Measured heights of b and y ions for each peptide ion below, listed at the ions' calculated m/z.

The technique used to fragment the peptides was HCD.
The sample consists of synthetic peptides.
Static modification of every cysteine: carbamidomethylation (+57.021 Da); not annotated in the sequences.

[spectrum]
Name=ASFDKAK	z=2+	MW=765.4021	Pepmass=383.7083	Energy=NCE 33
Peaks
147.113 (328) (y1), 159.076 (442) (b2), 218.150 (442) (y2), 304.674 (279) (y5++), 346.245 (540) (y3)
348.190 (344) (y6++), 421.172 (33) (b4), 461.272 (999) (y4), 549.267 (229) (b5), 608.340 (770) (y5)
620.304 (33) (b6), 695.372 (573) (y6)

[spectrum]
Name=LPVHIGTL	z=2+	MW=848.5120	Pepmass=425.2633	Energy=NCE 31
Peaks
132.102 (999) (y1), 233.150 (420) (y2), 359.716 (629) (b7++), 368.721 (869) (y7++), 447.271 (669) (b4)
540.314 (619) (y5), 639.382 (270) (y6), 718.425 (270) (b7), 736.435 (999) (y7)

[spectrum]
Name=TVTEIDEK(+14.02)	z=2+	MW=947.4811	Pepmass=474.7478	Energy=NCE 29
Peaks
161.128 (50) (y1), 201.123 (250) (b2), 290.171 (330) (y2), 302.171 (20) (b3), 374.690 (20) (y6++)
405.198 (60) (y3), 518.282 (130) (y4), 647.325 (100) (y5), 748.372 (999) (y6), 847.441 (20) (y7)

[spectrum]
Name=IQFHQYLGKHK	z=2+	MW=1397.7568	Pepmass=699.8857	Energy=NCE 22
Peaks
147.113 (240) (y1), 242.150 (370) (b2), 284.172 (759) (y2), 389.218 (190) (b3), 469.288 (260) (y4)
505.780 (230) (y8++), 526.277 (180) (b4), 579.314 (999) (y9++), 582.372 (230) (y5), 626.833 (739) (b10++)
643.344 (160) (y10++), 654.336 (250) (b5), 745.436 (290) (y6), 873.494 (160) (y7), 930.483 (280) (b7)
987.505 (140) (b8), 1010.553 (310) (y8), 1115.600 (589) (b9), 1157.621 (549) (y9)

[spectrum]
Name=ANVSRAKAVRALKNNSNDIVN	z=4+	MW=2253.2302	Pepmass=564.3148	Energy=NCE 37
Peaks
133.061 (889) (y1), 186.087 (150) (b2), 232.129 (90) (y2), 527.317 (60) (b10++), 531.981 (40) (b15+++)
560.992 (50) (b16+++), 562.836 (40) (b11++), 599.006 (100) (b17+++), 619.378 (110) (b12++), 637.349 (999) (b18+++)
683.425 (110) (b13++), 740.447 (80) (b14++), 797.468 (110) (b15++), 898.006 (60) (b17++), 955.519 (280) (b18++)

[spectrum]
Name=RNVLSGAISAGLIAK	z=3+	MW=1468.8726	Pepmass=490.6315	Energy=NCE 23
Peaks
147.113 (20) (y1), 218.150 (60) (y2), 314.182 (20) (b6++), 330.208 (110) (y7++), 331.234 (20) (y3)
349.701 (200) (b7++), 370.220 (60) (b3), 386.750 (110) (y8++), 406.243 (60) (b8++), 444.318 (20) (y4)
449.759 (90) (b9++), 483.304 (100) (b4), 501.340 (270) (y5), 513.788 (50) (b11++), 570.336 (70) (b5)
572.377 (290) (y6), 627.357 (310) (b6), 659.409 (979) (y7), 698.394 (999) (b7), 772.493 (190) (y8)
811.478 (170) (b8), 900.551 (20) (y10), 987.583 (20) (y11)

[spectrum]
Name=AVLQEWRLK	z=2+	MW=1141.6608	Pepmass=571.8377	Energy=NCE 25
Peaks
147.113 (50) (y1), 171.113 (300) (b2), 284.197 (100) (b3), 416.298 (50) (y3), 430.243 (150) (y6++)
486.785 (999) (y7++), 536.319 (100) (y8++), 602.377 (150) (y4), 731.420 (150) (y5), 859.478 (200) (y6)
972.562 (150) (y7)